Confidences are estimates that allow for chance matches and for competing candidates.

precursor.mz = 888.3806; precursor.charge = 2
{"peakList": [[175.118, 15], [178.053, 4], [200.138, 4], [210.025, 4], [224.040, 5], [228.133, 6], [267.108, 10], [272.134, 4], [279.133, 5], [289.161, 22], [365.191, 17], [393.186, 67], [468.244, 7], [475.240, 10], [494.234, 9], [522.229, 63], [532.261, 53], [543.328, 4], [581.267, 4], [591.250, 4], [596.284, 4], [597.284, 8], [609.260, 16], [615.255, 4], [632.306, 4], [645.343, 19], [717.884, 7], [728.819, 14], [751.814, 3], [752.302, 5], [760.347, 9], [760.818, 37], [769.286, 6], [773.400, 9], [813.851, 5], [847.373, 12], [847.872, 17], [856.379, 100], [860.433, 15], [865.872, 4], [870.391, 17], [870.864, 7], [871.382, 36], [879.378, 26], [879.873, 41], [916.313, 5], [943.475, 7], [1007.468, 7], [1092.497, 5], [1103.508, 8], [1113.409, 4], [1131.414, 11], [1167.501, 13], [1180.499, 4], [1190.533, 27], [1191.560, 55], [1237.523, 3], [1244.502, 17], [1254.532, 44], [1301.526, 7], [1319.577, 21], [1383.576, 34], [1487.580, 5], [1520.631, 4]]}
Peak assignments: y1 175.118; y2 289.161; y3 475.240; y4 532.261; y5 645.343; y6 773.400; y7 860.433; y8 1007.468; y9 1167.501; y10 1254.532; y11 1383.576; y12 1520.631; y12²⁺ 760.818; b3 393.186; b4 522.229; b5 609.260; b6 769.286; b9 1131.414; b10 1244.502; b11 1301.526; y2-NH3 272.134; y8-CH4SO 943.475; y9-CH4SO 1103.508; y10-CH4SO 1190.533; y11-CH4SO 1319.577; y12-CH4SO²⁺ 728.819; y12-H2O²⁺ 751.814; y12-NH3²⁺ 752.302; b5-H2O 591.250; b9-H2O 1113.409; b10-CH4SO 1180.499; b11-CH4SO 1237.523; a2 228.133; a3 365.191; a4 494.234; a5 581.267; prec-CH4SO²⁺ 856.379; prec-H2O²⁺ 879.378; prec-NH3²⁺ 879.873; int. HE 267.108
Proposed peptides:
* [Formyl]-NIHESC[Carbamidomethyl]M[Oxidation]SQIGWNR (confidence 85%)
Modifications: formylation on the N-terminus, carbamidomethylation on C6 and oxidation on M7
Molecular formula: C72H110N24O25S2
Mass error: -2.8 ppm
Bonds covered: 12 of 13
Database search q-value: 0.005
Residues the ladder does not order: N1-I2

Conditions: The sample originates from Homo sapiens. Recorded for this sample: strain: HEK293T; material: immunoprecipitated Flag-tagged G6PD (gel band); extract: anti-Flag immunoprecipitation, in-gel tryptic digest. The enzyme used for digestion was trypsin. Spectra were acquired by HCD fragmentation; the instrument was Q Exactive.